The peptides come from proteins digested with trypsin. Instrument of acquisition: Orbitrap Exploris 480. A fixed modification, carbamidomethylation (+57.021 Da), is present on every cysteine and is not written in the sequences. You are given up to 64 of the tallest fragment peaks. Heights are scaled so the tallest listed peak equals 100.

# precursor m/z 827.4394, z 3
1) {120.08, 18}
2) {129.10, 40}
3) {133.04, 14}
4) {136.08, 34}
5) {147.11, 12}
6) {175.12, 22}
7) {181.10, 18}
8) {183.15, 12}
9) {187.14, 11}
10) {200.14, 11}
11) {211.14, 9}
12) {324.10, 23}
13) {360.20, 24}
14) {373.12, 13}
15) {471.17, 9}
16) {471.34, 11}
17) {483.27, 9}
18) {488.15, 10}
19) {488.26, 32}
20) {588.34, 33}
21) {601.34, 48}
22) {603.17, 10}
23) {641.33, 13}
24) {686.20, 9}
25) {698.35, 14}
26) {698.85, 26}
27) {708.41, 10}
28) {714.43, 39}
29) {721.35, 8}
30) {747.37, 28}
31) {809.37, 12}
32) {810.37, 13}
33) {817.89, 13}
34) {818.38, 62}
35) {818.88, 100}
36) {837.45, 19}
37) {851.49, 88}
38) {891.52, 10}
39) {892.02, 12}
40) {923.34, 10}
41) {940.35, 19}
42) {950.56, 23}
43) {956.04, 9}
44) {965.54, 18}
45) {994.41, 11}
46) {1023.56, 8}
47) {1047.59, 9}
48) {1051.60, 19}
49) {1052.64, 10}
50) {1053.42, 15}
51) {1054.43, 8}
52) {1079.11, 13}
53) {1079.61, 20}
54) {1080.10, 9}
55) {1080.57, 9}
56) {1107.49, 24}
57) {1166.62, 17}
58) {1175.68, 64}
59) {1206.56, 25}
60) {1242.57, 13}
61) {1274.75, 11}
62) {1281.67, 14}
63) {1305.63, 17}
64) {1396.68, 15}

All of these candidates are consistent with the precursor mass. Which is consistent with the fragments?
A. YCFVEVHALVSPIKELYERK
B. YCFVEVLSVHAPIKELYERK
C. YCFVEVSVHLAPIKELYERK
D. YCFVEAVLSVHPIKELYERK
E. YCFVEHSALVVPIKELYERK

Pick E, YCFVEHSALVVPIKELYERK.

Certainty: 99%
Assignments:
- y1, 147.11
- y5, 708.41
- y6, 837.45
- y7, 965.54
- y7^2, 483.27
- y9, 1175.68
- y9^2, 588.34
- y10, 1274.75
- y15^2, 891.52
- y16^2, 956.04
- y18^2, 1079.11
- b2, 324.10
- b3, 471.17
- b8, 994.41
- b9, 1107.49
- b10, 1206.56
- b11, 1305.63
- y1-H2O, 129.10
- imm. F, 120.08
- imm. C(cam), 133.04
- imm. Y, 136.08
- y15^2 13C, 892.02
- y18^2 13C, 1079.61